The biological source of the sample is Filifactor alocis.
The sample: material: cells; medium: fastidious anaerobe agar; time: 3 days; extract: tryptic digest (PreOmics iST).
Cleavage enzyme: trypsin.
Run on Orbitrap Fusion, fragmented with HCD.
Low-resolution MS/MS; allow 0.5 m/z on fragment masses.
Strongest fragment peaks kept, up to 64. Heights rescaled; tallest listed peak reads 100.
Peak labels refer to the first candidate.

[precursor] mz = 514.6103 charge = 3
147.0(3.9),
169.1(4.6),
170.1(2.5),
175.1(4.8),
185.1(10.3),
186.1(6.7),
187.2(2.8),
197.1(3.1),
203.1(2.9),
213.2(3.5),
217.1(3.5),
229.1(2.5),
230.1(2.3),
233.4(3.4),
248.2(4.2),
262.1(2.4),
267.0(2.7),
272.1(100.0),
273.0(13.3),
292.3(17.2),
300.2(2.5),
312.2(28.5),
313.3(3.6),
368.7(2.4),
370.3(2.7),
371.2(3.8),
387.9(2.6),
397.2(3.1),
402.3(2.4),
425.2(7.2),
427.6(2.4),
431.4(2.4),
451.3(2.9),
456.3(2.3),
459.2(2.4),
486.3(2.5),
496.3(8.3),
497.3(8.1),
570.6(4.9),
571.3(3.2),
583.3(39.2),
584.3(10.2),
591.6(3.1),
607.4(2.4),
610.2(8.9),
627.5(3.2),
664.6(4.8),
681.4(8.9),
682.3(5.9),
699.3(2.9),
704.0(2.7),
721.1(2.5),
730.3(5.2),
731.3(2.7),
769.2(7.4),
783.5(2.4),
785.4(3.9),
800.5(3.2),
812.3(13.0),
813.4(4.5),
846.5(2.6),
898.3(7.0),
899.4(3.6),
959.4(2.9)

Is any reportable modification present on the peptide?
No modification to report.

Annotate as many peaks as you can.
y1 175.1; y2 272.1; y4 486.3; y5 583.3; y5^2 292.3; y6 730.3; y7^2 431.4; b6 610.2; b7 681.4; b8 812.3; b9 959.4; b2-NH3 169.1; y5 13C 584.3; y6 13C 731.3; b8 13C 813.4

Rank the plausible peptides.
GKPVDIAMFPVDPR (confidence 99%)

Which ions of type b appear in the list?
b6, b7, b8 and b9.

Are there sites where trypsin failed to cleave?
No, none.

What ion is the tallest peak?
What appears at m/z 272.1 is y2, namely the last 2 residues (PR), charge 1+.